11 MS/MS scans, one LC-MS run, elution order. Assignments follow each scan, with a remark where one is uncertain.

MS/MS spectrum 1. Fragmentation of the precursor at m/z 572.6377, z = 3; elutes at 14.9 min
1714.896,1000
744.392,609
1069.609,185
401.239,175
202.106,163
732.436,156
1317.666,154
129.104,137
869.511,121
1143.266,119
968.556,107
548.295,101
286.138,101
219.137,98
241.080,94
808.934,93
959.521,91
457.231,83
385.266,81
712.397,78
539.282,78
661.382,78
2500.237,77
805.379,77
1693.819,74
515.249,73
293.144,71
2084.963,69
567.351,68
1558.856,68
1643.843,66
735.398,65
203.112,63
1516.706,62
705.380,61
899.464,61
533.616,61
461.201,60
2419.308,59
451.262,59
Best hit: VEGLM(ox)TTVHAITATQK (prob. 99%)
Cleavages seen: 9 of 15
Residues whose order the peaks leave open: M5-T6, V8-H9, T12-K16
Annotated peaks: 744.392: y14(2+), 1069.609: y10, 732.436: y7, 1317.666: y12, 968.556: y9, 548.295: y5, 286.138: b3, 808.934: y15(2+), 712.397: y14-CH4SO(2+), 661.382: y6, 735.398: y14-H2O(2+)

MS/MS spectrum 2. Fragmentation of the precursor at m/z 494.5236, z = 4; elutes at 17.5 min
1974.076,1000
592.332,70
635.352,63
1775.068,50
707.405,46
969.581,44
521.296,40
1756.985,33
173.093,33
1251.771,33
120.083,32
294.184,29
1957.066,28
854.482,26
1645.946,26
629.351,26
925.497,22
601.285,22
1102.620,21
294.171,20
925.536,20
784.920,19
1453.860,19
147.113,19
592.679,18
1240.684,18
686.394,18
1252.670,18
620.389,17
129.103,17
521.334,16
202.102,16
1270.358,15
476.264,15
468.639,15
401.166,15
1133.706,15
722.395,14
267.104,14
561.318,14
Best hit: AEEHVRVTKAFSVNIFK (prob. 99%)
Cleavages seen: 10 of 16
Residues whose order the peaks leave open: H4-K9, V13-N14
Annotated peaks: 592.332: y15(3+), 635.352: y16(3+), 707.405: y6, 1756.985: y15-H2O, 173.093: a2, 120.083: Imm-F, 294.184: y2, 854.482: y7, 1645.946: y14, 925.497: y8, 784.920: b14(2+), 147.113: y1, 620.389: y5, 129.103: y1-H2O

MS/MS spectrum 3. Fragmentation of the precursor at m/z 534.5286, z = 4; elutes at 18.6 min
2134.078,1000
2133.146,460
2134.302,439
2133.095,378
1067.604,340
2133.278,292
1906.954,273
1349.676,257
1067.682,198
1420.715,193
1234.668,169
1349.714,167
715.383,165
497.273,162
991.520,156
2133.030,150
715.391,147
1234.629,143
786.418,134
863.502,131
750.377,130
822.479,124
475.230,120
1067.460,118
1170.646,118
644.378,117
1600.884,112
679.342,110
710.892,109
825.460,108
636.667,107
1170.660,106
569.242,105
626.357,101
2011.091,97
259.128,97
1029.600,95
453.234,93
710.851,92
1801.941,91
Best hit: LRSWTAADTAAQISKRKCE (prob. 60%)
Annotated peaks: 1349.676: y12, 1420.715: y13, 1234.668: y11, 991.520: y8, 715.391: b6, 786.418: b7, 750.377: y6, 259.128: y4-H2O(2+), 710.851: y13(2+)

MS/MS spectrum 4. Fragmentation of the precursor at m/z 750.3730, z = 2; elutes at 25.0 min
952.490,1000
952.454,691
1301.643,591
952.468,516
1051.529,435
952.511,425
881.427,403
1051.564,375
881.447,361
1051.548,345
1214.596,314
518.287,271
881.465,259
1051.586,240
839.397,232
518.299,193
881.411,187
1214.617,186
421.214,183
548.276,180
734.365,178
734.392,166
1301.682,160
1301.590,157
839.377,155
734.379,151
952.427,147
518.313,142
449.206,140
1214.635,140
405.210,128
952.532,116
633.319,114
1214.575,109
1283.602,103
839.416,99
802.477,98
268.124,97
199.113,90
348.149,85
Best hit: TPSYVAFTDTERL (prob. 99%)
Cleavages seen: 8 of 12
Residues whose order the peaks leave open: T1-P2, T10-L13
Annotated peaks: 1301.643: y11, 952.468: y8, 881.427: y7, 1051.548: y9, 1214.596: y10, 518.299: y4, 548.276: b5, 734.365: y6, 449.206: b4, 633.319: y5, 1283.602: y11-H2O, 268.124: b3-H2O

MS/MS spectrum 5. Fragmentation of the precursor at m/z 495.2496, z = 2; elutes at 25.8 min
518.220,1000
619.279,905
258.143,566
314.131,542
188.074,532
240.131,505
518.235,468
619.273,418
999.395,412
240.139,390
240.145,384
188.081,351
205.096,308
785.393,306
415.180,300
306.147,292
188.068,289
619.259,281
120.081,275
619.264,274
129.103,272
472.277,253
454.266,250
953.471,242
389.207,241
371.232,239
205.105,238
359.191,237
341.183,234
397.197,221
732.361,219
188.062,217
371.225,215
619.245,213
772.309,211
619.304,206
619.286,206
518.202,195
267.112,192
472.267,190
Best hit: GTVITPDTW (prob. 90%)
Cleavages seen: 5 of 8
Residues whose order the peaks leave open: G1-V3, P6-D7
Annotated peaks: 518.220: y4, 258.143: b3, 240.131: b3-H2O, 619.273: y5, 205.096: y1, 785.393: b8, 415.180: internal-TPDT, 306.147: y2, 472.277: b5, 454.266: b5-H2O, 371.232: b4, 732.361: y6

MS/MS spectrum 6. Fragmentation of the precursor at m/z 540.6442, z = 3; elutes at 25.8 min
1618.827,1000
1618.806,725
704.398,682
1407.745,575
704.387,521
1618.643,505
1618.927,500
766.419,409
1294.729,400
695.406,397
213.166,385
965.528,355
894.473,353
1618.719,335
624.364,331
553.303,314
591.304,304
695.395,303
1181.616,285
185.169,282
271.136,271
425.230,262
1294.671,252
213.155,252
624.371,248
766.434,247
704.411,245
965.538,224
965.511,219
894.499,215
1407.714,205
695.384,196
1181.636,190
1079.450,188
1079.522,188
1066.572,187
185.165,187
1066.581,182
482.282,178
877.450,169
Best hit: LVLLDTAQAAAAGHRL (prob. 99%)
Cleavages seen: 10 of 15
Residues whose order the peaks leave open: L1-V2, G13-L16
Annotated peaks: 1407.745: y14, 704.387: y14(2+), 965.528: y10, 624.364: y6, 591.304: y12(2+), 695.395: y7, 1181.616: y12, 1294.671: y13, 766.434: y8, 894.499: y9, 695.384: y14-H2O(2+), 1066.572: y11, 185.165: a2, 482.282: y4, 877.450: y9-NH3

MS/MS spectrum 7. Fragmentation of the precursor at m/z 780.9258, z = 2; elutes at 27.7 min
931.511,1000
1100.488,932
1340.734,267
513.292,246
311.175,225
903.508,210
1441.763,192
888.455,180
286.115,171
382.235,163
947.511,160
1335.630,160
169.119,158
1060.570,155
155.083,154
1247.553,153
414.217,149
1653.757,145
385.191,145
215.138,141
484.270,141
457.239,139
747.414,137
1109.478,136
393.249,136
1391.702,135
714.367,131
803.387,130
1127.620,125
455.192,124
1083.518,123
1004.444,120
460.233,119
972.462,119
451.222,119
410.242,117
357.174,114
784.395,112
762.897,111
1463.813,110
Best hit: KPGMVVTFAPVNVTT (prob. 90%)
Cleavages seen: 6 of 14
Residues whose order the peaks leave open: K1-M4, V6-A9, P10-V11, N12-V13
Annotated peaks: 931.511: b9, 1340.734: b13, 513.292: b5, 903.508: a9, 1441.763: b14, 414.217: b4, 385.191: internal-PGMV, 1127.620: b11, 410.242: internal-PVNV

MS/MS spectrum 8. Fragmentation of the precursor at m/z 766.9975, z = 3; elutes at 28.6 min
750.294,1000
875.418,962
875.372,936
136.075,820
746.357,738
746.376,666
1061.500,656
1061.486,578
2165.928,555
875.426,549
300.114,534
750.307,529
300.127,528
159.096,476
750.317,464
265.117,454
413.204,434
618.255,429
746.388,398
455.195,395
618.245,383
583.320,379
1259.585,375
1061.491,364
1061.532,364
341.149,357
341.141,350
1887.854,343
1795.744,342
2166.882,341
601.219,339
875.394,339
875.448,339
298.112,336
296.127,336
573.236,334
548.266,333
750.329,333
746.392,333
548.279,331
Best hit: YPSDIAVEWESSGQPENNYN (prob. 90%)
Cleavages seen: 6 of 19
Residues whose order the peaks leave open: Y1-V7, E10-Q14, P15-N18
Annotated peaks: 875.418: b8, 136.075: Imm-Y, 746.376: b7, 750.307: y6, 413.204: internal-PSDI, 618.255: internal-PENNY, 1061.491: b9, 341.149: internal-PEN, 2166.882: b19, 296.127: y2

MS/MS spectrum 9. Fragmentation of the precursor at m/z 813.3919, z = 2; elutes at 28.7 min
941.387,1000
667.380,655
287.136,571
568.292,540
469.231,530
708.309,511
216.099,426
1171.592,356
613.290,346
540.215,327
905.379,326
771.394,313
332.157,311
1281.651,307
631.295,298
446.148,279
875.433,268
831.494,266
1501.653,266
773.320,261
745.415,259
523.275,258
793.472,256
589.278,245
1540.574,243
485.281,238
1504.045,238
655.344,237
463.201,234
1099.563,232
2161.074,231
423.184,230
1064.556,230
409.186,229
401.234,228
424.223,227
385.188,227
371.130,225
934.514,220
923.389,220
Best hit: TNAVVTVPAYFNDSQ (prob. 90%)
Cleavages seen: 5 of 14
Residues whose order the peaks leave open: T1-N2, T6-V7, P8-A9, Y10-Q15
Annotated peaks: 941.387: y8, 667.380: b7-H2O, 287.136: b3, 216.099: b2, 540.215: internal-YFND, 446.148: y4-NH3, 773.320: y6, 485.281: b5, 923.389: y8-H2O

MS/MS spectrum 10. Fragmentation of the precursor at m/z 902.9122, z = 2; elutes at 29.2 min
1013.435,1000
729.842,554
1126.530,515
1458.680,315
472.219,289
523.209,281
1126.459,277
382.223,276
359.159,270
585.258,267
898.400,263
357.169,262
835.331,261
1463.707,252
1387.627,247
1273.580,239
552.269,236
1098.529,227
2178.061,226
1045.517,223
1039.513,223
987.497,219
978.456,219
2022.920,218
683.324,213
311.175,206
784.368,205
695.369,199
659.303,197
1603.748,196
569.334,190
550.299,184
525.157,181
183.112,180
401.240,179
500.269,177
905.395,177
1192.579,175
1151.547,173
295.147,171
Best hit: IPM(ox)NPNTNDLFNAVGDG (prob. 98%)
Cleavages seen: 9 of 16
Residues whose order the peaks leave open: I1-N4, P5-N6, V14-G17
Annotated peaks: 1013.435: b9, 1126.530: b10, 1458.680: b13, 472.219: b4, 898.400: b8, 1387.627: b12, 1273.580: b11, 1098.529: a10, 683.324: b6, 784.368: b7

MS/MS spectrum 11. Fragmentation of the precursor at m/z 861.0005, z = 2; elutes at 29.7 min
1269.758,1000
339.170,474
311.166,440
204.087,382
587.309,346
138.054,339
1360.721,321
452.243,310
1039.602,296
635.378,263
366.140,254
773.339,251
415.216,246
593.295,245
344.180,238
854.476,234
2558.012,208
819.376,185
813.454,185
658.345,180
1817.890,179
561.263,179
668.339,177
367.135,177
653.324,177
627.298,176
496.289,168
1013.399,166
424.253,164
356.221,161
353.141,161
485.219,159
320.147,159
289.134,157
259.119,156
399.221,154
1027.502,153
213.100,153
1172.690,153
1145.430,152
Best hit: (pyro)-QNIIPASTGAAKAVGKVI (prob. 60%)
Annotated peaks: 1269.758: y14, 339.170: b3, 311.166: a3, 452.243: b4, 635.378: y14(2+), 424.253: a4, 1172.690: y13

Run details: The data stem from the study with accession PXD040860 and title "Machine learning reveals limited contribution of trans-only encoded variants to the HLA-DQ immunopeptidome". This sample is of Homo sapiens origin. HLA-DQ-bound peptides were purified with an HLA-DQ-specific antibody from 16 HLA-homozygous B lymphoblastoid cell lines covering 14 frequent HLA-DQ molecules. The data were used to train and evaluate a peptide presentation predictor and to test whether trans-only HLA-DQ alpha/beta variants contribute to the HLA-DQ immunopeptidome. Each cell line's eluate was fractionated by reversed-phase HPLC, and each fraction was run separately. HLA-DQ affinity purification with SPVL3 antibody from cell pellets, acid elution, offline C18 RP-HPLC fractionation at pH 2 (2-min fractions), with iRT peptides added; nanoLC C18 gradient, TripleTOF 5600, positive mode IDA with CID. Sample details: run type: fraction series; strain: IHW09052; material: HLA-homozygous B lymphoblastoid cells; medium: RPMI with 15% fetal bovine serum and sodium pyruvate; extract: HLA-DQ-bound peptides (SPVL3 antibody affinity eluate); fraction: RP-HPLC fraction 22. Keep in mind that nobody digested this sample with a protease before measuring it. Measured on TripleTOF 5600.